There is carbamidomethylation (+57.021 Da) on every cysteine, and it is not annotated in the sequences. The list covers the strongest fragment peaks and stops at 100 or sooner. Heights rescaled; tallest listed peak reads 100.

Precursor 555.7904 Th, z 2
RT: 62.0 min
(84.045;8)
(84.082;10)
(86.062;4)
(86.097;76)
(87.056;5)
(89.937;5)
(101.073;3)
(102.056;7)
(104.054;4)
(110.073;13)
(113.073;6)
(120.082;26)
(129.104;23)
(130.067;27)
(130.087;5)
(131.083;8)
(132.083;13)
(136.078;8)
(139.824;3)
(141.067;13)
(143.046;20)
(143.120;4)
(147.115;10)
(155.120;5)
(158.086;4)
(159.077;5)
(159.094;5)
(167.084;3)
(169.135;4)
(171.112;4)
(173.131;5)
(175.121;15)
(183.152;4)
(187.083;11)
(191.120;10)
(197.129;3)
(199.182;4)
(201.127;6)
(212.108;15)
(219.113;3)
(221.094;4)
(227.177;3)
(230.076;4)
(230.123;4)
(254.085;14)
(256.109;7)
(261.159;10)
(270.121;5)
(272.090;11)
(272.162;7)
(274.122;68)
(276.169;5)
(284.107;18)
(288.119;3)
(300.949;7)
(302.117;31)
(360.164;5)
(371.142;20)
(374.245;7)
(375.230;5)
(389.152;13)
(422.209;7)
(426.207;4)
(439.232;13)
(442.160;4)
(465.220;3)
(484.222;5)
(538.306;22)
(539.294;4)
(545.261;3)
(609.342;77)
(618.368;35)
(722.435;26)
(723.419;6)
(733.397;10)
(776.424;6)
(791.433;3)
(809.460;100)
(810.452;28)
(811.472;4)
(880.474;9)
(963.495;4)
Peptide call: DWSIAVYTR
Probability: 99%
Mods: none
Elemental formula: C51H75N13O15
Error: +14.1 ppm
Explained intensity: 51%
Bonds covered: 7 of 8
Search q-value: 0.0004
Neutral mass: 1109.566 Da
Fragment assignments: y1 = 175.12, y2 = 276.17, y3 = 439.23, y4 = 538.31, y5 = 609.34, y6 = 722.44, y7 = 809.46, b2 = 302.12, b3 = 389.15, y3-NH3 = 422.21, b2-H2O = 284.11, b3-H2O = 371.14, b4-H2O = 484.22, a2 = 274.12, int SI-CO = 173.13, int SI = 201.13, int SIA = 272.16, imm(L/I) = 86.10, imm(Y) = 136.08, imm(W) = 159.09

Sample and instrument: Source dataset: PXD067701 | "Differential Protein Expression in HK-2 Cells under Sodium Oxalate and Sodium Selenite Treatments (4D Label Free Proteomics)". The sample comes from Homo sapiens. Recorded for this sample: strain: HK-2; material: cells. Protease for the digest: trypsin. Tandem mass spectra were obtained on Q Exactive by means of HCD fragmentation.